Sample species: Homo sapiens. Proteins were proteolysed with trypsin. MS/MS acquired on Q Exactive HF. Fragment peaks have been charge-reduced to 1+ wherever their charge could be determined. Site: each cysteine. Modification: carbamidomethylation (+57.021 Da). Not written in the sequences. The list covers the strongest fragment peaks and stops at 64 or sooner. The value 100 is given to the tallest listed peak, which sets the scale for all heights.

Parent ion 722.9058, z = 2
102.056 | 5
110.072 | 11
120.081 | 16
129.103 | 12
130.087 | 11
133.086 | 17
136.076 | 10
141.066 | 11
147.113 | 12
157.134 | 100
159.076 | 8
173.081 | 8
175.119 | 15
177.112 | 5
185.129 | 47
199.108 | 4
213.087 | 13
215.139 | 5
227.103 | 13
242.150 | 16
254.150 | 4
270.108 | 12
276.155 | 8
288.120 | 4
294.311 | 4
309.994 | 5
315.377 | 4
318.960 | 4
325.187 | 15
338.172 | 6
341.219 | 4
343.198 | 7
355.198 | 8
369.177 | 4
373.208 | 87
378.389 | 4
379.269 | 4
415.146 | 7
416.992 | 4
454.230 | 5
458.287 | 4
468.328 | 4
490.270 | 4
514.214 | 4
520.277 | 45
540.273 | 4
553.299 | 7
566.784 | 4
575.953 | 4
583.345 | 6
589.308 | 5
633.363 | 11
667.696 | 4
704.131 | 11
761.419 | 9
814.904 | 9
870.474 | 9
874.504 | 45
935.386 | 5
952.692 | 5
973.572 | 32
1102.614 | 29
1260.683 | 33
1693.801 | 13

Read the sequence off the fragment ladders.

Taking the precursor at m/z 722.9058 with its charge of 2+, we get a neutral mass of 1443.797 Da.

The y ions, taken from the C-terminus, build up from water plus a proton (19.018):
y1 147.113: +128.095 = K
y2 276.155: +129.042 = E
y3 373.208: +97.053 = P
y4 520.277: +147.069 = F
y5 633.363: +113.086 = L/I
y6 761.419: +128.056 = Q
y7 874.504: +113.085 = L/I
y8 973.572: +99.068 = V
y9 1102.614: +129.042 = E
y11 1260.683: +158.069 = a gap that could be A + S, or G + T
Last y -> MH+ (whole peptide): 184.12 = a gap that could be A + L/I

b series, N-terminal residue first, counted from a proton (1.007):
b2 185.129: +184.122 = a gap that could be A + L/I
b3 242.150: +57.021 = G
b4 343.198: +101.048 = T

The steps fix [gap 184.122]GTEVLQLFPEK, where a mass stands for residues that they leave open. I and L are not distinguished.

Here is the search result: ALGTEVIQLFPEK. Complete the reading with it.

184.122 = AL (calculated 184.121)
The peptide's calculated mass is 1443.797 Da.

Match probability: 0.99
Assignments: 102.056 is immonium E; 120.081 is immonium F; 129.103 is y1-H2O; 130.087 is y1-NH3; 141.066 is internal GT-H2O; 147.113 is y1; 157.134 is a2; 159.076 is internal GT; 185.129 is b2; 199.108 is internal PE-CO; 227.103 is internal PE; 242.150 is b3; 270.108 is internal GTE-H2O; 276.155 is y2; 288.120 is internal GTE; 325.187 is b4-H2O; 341.219 is internal VIQ; 343.198 is b4; 355.198 is y3-H2O; 373.208 is y3; 454.230 is b5-H2O; 520.277 is y4; 553.299 is b6-H2O; 633.363 is y5; 761.419 is y6; 874.504 is y7; 973.572 is y8; 1102.614 is y9; 1260.683 is y11